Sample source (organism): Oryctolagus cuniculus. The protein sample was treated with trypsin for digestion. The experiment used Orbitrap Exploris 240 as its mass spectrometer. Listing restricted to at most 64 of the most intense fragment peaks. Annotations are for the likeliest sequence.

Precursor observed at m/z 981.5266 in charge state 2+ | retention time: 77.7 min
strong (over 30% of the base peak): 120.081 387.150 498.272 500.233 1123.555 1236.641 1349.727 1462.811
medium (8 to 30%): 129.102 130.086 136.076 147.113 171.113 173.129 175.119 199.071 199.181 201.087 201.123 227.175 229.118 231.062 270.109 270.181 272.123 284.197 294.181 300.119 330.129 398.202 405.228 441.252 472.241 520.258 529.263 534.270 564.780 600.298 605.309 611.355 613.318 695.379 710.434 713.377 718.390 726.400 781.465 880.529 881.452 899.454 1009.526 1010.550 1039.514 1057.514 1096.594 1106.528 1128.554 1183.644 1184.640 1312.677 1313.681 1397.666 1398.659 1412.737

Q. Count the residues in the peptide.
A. Residues: 17.

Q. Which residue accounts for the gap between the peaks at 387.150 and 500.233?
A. Delta = 113.083; match: leucine or isoleucine (L/I) (residue mass 113.084).

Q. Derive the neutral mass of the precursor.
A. M = (m/z − 1.00728) × 2 = 1961.039 Da.

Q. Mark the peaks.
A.
175.12,y1 +R
405.23,y3 +MV
534.27,y4 +E
605.31,y5 +A
718.39,y6 +I
881.45,y7 +Y
1009.53,y8 +Q
1123.56,y9 +N
1236.64,y10 +I
1349.73,y11 +L
1462.81,y12 +I
231.06,b2 +DD
330.13,b3 +V
387.15,b4 +G
500.23,b5 +I
613.32,b6 +I
726.40,b7 +L
1106.53,y9-NH3
472.24,a5
171.11,int(GI)
199.18,int(II-CO)
201.09,int(AE)
227.18,int(II)
270.18,int(VGI)
272.12,int(DVG)
284.20,int(GII)
136.08,immonium Y

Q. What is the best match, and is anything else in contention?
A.
- DDVGIILINQYIAEMVR [0.99]
Probably co-isolated: TGPAATTLADSAAAESLVESSEVAVIGFFK, charge 3, m/z 980.50; its peaks: y1 147.11, y2 294.18, b5 398.20, y3 441.25, y4 498.27, b7 600.30, y5 611.36, b8 713.38, y7 781.47, y8 880.53, b12 1057.51, b13 1128.55, y12 1312.68